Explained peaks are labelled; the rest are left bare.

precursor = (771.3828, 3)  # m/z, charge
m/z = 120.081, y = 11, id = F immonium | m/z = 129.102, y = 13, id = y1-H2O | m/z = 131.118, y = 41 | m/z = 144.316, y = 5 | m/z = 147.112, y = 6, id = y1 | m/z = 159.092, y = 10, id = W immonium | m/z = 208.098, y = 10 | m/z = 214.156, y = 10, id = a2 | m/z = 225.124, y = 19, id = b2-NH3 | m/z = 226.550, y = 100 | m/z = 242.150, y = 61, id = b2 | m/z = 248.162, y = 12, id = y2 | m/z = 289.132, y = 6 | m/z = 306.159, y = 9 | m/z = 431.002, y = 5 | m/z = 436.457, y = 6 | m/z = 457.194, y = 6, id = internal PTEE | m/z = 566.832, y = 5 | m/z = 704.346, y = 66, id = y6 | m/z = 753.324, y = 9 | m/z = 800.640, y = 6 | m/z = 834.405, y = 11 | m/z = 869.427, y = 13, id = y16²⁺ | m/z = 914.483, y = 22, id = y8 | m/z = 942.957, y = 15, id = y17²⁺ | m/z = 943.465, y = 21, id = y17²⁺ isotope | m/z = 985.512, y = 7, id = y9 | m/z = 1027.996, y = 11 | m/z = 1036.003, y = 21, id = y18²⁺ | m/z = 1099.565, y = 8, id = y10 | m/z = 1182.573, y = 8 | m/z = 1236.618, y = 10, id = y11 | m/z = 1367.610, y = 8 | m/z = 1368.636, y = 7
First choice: LQWFASQNTHNAPIPTEETK
How sure: 0.99
PTMs: none | Formula: C103H154N28O33 | Calculated monoisotopic mass: 2311.1233 Da | Precursor mass error: +1.4 ppm | Intensity explained: 57% | From protein: Pyruvate kinase (FOMPIDRAFT_87594, S8EID1) | Measured neutral mass: 2311.127 Da | Residues the ladder does not order: L1-Q2, A5-T9, P13-I14, P15-E18

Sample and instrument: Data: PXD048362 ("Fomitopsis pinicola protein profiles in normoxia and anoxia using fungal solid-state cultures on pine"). Sample from Fomitopsis pinicola. Proteolytic enzyme: trypsin. The spectra were recorded on Orbitrap Exploris 480.